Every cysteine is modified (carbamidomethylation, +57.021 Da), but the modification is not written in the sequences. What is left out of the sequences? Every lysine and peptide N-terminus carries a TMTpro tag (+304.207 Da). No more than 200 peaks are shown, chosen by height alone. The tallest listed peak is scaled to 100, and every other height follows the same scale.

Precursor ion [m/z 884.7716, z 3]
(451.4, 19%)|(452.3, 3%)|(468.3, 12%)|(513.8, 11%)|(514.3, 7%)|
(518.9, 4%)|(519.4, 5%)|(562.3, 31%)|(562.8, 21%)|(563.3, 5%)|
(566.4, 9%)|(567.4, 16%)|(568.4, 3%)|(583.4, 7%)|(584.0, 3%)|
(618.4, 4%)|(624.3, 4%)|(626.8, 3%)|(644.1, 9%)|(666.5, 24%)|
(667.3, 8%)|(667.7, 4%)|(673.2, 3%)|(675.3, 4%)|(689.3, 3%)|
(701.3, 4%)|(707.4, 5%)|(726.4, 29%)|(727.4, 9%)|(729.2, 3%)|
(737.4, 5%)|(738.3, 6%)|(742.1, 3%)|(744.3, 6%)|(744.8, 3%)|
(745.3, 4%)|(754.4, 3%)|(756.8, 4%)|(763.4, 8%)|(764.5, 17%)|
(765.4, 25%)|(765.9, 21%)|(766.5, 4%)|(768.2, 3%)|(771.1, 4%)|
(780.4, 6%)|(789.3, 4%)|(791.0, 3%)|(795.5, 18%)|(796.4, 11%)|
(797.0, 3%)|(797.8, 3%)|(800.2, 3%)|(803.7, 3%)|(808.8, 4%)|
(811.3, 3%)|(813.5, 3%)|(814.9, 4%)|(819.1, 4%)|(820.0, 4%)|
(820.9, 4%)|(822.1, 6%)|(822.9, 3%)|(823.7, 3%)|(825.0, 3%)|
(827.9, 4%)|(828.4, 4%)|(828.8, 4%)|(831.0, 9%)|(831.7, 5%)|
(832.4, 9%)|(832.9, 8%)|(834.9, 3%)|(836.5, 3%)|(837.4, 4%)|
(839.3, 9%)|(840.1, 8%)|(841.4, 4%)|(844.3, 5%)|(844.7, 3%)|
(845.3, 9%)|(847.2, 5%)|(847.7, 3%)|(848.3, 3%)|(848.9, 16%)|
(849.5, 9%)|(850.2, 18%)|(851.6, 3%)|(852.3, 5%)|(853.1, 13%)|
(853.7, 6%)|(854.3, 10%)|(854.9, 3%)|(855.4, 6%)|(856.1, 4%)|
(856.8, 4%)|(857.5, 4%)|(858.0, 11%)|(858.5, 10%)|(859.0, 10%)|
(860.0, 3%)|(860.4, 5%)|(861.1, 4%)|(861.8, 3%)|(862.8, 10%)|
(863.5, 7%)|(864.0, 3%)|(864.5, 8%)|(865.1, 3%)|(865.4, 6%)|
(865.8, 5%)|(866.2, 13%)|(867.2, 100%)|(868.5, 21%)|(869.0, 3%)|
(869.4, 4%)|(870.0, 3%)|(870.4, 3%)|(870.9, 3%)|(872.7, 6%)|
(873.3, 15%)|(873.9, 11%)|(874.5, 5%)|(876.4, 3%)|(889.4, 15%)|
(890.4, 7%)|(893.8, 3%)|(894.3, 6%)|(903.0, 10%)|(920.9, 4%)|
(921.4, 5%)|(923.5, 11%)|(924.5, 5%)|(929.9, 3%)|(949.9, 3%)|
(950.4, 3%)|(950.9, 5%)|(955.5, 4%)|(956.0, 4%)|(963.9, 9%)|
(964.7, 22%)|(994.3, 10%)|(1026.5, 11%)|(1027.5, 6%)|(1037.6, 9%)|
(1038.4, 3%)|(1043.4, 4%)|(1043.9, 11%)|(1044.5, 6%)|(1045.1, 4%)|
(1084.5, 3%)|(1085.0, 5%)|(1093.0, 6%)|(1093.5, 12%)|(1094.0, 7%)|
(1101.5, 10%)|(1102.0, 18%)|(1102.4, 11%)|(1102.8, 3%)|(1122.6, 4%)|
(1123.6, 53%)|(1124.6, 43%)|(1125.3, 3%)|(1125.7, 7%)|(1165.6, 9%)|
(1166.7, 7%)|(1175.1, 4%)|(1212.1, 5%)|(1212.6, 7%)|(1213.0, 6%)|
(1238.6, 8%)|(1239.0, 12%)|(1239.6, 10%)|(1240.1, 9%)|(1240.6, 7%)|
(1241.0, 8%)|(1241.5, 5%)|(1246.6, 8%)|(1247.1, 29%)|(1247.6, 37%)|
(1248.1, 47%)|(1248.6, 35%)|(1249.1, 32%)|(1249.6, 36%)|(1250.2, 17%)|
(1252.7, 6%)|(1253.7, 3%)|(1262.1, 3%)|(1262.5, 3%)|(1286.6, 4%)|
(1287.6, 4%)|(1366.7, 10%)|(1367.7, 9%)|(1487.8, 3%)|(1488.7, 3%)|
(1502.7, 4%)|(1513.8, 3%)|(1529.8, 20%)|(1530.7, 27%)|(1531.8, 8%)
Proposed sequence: YVVEQNQSNYPHYCDK
Confidence in the match: very high
Chemical formula: C105[13C]14H176N26[15N]4O36S; Calculated mass: 2651.2935 Da; Precursor error: -0.2 ppm; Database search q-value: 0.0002; Protein: Chitinase (KY5_7324c, A0A291QLA3); Location: 154-169; Neutral mass: 2651.293 Da; Residues the ladder does not order: none
Annotation: 451.4 (y1) | 452.3 (y1 isotope) | 468.3 (b1) | 513.8 (y5++) | 562.3 (y6++) | 566.4 (y2) | 567.4 (b2) | 568.4 (b2 isotope) | 666.5 (b3) | 667.3 (b3 isotope) | 726.4 (y3) | 727.4 (y3 isotope) | 765.4 (b10++) | 795.5 (b4) | 796.4 (b4 isotope) | 889.4 (y4) | 890.4 (y4 isotope) | 923.5 (b5) | 924.5 (b5 isotope) | 963.9 (b13++) | 994.3 (y13++) | 1026.5 (y5) | 1027.5 (y5 isotope) | 1037.6 (b6) | 1038.4 (b6 isotope) | 1043.9 (b14++ or y14++) | 1101.5 (b15++) | 1123.6 (y6) | 1124.6 (y6 isotope) | 1165.6 (b7) | 1166.7 (b7 isotope) | 1252.7 (b8) | 1253.7 (b8 isotope) | 1286.6 (y7) | 1287.6 (y7 isotope) | 1366.7 (b9) | 1367.7 (b9 isotope) | 1487.8 (y9) | 1488.7 (y9 isotope) | 1529.8 (b10)

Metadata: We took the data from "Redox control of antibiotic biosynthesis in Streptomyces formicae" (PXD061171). Source organism: Streptomyces formicae. Sample details: material: whole-cell biomass; medium: SFM agar; time: 5 days growth. Peptides were produced with trypsin as the protease. Data were collected with CID fragmentation on Orbitrap Eclipse. Fragment m/z values are accurate only to about 0.5.